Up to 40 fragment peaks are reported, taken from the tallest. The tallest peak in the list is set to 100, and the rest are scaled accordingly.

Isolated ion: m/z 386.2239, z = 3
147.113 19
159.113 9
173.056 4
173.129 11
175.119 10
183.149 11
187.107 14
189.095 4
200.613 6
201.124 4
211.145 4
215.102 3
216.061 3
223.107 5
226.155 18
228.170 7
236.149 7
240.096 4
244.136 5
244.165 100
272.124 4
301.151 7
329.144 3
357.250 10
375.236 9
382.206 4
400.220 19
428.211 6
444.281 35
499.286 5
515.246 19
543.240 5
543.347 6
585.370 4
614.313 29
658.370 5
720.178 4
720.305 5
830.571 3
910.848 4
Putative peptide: VKGDVDVSLPK
Match confidence: very strong, 99%
Next best: -
Elemental formula: C51H89N13O17
Explained intensity: 74%
Cleavages seen: 8 of 10
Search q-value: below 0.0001
Species: Homo sapiens
Precursor neutral mass: 1155.650 Da
Fragment assignments: 147.113 is y1; 159.113 is int(VS-CO); 173.056 is int(GD); 173.129 is int(SL-CO); 187.107 is int(VS); 200.613 is b4^2; 201.124 is int(SL); 211.145 is b2-NH3; 215.102 is int(DV); 226.155 is y2-H2O; 228.170 is b2; 244.165 is y2; 272.124 is int(GDV); 301.151 is int(KGD); 357.250 is y3; 382.206 is b4-H2O; 400.220 is b4; 444.281 is y4; 499.286 is b5; 543.347 is y5; 614.313 is b6; 658.370 is y6

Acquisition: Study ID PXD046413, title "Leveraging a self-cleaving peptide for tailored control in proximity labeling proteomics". The analysed material came from Homo sapiens. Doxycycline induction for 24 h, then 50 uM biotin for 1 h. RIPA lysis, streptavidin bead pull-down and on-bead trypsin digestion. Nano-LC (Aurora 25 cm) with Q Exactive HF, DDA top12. Conditions of this sample: material: cells; extract: streptavidin pull-down of biotinylated proteins. Protease: trypsin. The spectra were recorded on Q Exactive HF. Fragment m/z values are singly charged equivalents where a charge could be assigned, and as recorded otherwise.